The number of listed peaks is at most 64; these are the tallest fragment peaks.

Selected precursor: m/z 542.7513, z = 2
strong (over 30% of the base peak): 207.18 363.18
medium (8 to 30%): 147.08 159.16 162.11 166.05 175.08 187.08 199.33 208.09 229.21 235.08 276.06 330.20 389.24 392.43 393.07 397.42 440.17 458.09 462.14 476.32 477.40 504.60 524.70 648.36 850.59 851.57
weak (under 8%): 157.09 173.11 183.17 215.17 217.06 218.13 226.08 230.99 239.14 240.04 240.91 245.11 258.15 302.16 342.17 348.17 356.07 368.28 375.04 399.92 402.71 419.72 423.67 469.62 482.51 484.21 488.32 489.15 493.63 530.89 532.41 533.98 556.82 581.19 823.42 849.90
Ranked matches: {"SFSDWVSEK": "high, 99%"}
Modifications: none
Bonds covered: 6 of 8
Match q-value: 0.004
Protein: Dystonin (DST, Q03001)
Protein positions: 3524-3532
Taxon: Homo sapiens
Precursor neutral mass: 1083.488 Da
Peak labels: a2 = 207.18, y3 = 363.18, b2 = 235.08, y7 = 850.59, y5 = 648.36, y1 = 147.08, y2 = 276.06, y7 isotope = 851.57, y4 = 462.14, W immonium = 159.16, b2-H2O = 217.06, y2-H2O = 258.15

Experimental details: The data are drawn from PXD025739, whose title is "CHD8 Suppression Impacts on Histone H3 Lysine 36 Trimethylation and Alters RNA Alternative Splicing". The sample is from Homo sapiens. Recorded for this sample: strain: iPSC-derived neural progenitor line GM8330-8; material: nuclear fraction; treatment: CHD8 immunoprecipitation (antibody NB100-60418, C-terminal); extract: co-immunoprecipitate, in-gel trypsin digest. Enzyme used for proteolysis: trypsin. Acquisition: HCD on Orbitrap Fusion. Fragments were measured at unit resolution, so match them within 0.5 m/z.